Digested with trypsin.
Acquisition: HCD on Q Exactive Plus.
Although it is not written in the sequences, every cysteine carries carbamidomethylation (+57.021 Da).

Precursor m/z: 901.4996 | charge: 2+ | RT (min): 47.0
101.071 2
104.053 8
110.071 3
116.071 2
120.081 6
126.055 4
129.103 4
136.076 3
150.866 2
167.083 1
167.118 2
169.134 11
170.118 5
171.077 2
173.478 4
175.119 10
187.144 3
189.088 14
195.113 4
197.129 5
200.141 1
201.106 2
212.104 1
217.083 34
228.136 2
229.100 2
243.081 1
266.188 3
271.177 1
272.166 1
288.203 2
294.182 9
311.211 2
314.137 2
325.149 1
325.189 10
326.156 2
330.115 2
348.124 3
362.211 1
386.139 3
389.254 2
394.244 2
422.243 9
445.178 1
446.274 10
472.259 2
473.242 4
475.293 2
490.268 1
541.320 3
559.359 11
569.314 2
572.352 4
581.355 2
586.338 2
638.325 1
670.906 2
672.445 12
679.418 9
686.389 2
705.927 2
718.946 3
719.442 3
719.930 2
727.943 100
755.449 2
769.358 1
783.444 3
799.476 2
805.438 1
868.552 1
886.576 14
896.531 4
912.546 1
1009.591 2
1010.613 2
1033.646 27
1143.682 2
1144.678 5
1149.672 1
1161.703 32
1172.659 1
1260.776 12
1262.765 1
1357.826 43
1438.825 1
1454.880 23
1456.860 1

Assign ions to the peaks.
101.071 = imm(Q); 104.053 = imm(M); 120.081 = imm(F); 167.118 = internal-PP-CO; 169.134 = internal-PV-CO; 175.119 = y1+; 189.088 = a2+; 195.113 = internal-PP; 197.129 = internal-PV; 200.141 = internal-VQ-CO; 201.106 = internal-MP-CO; 217.083 = b2+; 228.136 = internal-VQ; 229.100 = internal-MP; 271.177 = y2-NH3+; 288.203 = y2+; 294.182 = internal-PPV; 325.189 = internal-PVQ; 326.156 = internal-MPP; 330.115 = b3-H2O+; 348.124 = b3+; 362.211 = internal-FK[hydroxyisobutyryl]; 389.254 = y3+; 422.243 = internal-PPVQ; 445.178 = b4+; 446.274 = y4+; 472.259 = internal-PVQF; 475.293 = internal-FK[hydroxyisobutyryl]L; 490.268 = internal-QFK[hydroxyisobutyryl]; 559.359 = y5+; 569.314 = internal-PPVQF; 572.352 = y9-H2O++; 581.355 = y9++; 670.906 = y11-NH3++; 672.445 = y6+; 679.418 = y11++; 686.389 = internal-PVQFK[hydroxyisobutyryl]; 727.943 = y12++; 769.358 = b7+; 783.444 = internal-PPVQFK[hydroxyisobutyryl]; 799.476 = internal-PVQFK[hydroxyisobutyryl]L; 805.438 = b14-H2O++; 886.576 = y7+; 1033.646 = y8+; 1144.678 = y9-NH3+; 1161.703 = y9+; 1260.776 = y10+; 1357.826 = y11+; 1454.880 = y12+

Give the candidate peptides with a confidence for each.
SEMPPVQFK[hydroxyisobutyryl]LLGTLR
Conf.: very likely
Other possibilities: none found

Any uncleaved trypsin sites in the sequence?
Count: 0.

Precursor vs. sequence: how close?
Calculated m/z: 901.4977; error: +2.1 ppm.

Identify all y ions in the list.
y1, y2, y3, y4, y5, y6, y7, y8, y9, y10, y11 and y12.

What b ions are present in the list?
b2, b3, b4 and b7.